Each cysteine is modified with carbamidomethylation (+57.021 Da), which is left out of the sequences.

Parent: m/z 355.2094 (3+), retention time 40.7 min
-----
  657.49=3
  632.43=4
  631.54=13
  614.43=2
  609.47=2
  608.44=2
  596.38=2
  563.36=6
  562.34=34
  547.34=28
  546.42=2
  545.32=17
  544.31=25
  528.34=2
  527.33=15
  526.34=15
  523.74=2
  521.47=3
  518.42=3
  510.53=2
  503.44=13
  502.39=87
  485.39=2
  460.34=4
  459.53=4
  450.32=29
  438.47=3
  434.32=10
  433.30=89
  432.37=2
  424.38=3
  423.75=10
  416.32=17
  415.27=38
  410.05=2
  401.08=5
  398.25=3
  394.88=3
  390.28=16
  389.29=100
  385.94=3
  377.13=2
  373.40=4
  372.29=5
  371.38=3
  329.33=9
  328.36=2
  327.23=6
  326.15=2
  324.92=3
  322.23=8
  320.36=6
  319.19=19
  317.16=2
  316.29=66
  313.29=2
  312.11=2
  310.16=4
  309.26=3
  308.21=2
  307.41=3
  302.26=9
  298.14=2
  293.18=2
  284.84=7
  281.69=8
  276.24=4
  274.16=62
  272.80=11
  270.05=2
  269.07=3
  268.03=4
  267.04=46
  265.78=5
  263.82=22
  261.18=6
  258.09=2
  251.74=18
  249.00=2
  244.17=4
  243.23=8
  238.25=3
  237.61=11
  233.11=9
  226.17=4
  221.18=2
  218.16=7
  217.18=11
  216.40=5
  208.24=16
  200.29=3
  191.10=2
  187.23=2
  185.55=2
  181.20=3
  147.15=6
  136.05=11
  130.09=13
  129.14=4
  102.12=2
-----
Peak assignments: [(130.09, "y1-NH3"), (147.15, "y1"), (217.18, "y4++"), (251.74, "b4++"), (272.80, "y5-H2O++"), (276.24, "b2"), (281.69, "y5++"), (302.26, "y3-NH3"), (316.29, "b5++"), (319.19, "y3"), (372.29, "b3-NH3"), (389.29, "b3"), (390.28, "b3 isotope"), (423.75, "b7++"), (433.30, "y4"), (434.32, "y4 isotope"), (450.32, "b8-H2O++"), (502.39, "b4"), (503.44, "b4 isotope"), (544.31, "y5-H2O"), (562.34, "y5"), (563.36, "y5 isotope"), (631.54, "b5"), (632.43, "b5 isotope")]
Rank 1: KFILENTAK
Estimated confidence: 99%
Competing matches: none
Modifications: none
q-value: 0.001
Protein: P146 adhesin like-protein, p97 paralog (p146, Q5ZZM3)
Protein's organism: Mesomycoplasma hyopneumoniae
Residues whose order the peaks leave open: K1-F2

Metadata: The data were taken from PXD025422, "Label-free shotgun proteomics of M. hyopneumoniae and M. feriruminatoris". Species in the dataset: Mesomycoplasma hyopneumoniae 232 and Mycoplasma feriruminatoris. The sample: strain: 232; material: cells; medium: Hayflick medium without glucose with 0.5% sodium pyruvate; time: 48 h growth. Digest: trypsin. Fragmentation was carried out by CID, with LTQ Orbitrap Velos as the instrument. Fragments were measured at unit resolution, so match them within 0.5 m/z.